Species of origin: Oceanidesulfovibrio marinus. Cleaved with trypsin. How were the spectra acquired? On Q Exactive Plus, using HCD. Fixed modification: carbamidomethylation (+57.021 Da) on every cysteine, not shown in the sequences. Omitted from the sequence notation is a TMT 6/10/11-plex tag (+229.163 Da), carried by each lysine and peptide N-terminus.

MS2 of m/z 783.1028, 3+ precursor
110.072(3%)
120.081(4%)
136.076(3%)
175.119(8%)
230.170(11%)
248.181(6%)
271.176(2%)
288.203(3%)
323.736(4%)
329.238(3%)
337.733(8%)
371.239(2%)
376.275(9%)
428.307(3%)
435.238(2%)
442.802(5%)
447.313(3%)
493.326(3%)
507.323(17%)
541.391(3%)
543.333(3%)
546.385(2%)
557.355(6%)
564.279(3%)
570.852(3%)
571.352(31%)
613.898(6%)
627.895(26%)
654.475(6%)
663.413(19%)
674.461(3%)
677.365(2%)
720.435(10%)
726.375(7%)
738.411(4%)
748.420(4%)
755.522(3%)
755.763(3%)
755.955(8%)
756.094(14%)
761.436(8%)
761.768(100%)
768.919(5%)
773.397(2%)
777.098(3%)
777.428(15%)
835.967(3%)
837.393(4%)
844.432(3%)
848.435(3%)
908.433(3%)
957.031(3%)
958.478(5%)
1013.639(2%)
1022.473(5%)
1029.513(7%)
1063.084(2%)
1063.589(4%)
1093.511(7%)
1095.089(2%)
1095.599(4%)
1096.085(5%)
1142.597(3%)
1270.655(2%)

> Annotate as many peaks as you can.
y1 +R 175.119
y2 +L 288.203
y3 +M(ox) 435.238
y4 +E 564.279
y5 +L 677.365
y6 +C 837.393
y7 +A 908.433
y8 +N 1022.473
y9 +A 1093.511
b2 +SK 674.461
b2++ 337.733
b4++ +PL 442.802
b5 +E 1013.639
b5++ 507.323
b6++ +Q 571.352
b7++ +L 627.895
b8++ +A 663.413
b9++ +N 720.435
b10++ +A 755.955
b11++ +C 835.967
b13++ +LE 957.031
y2-NH3 271.176
y3-CH4SO 371.239
y6-CH4SO 773.397
y7-CH4SO 844.432
y8-CH4SO 958.478
y9-CH4SO 1029.513
y10-CH4SO 1142.597
y11-CH4SO 1270.655
parent-CH4SO+++ 761.768
parent-H2O+++ 777.098
parent-NH3+++ 777.428
cleaved tag 230.170

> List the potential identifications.
SKPLEQLANACLEM(ox)LR 0.99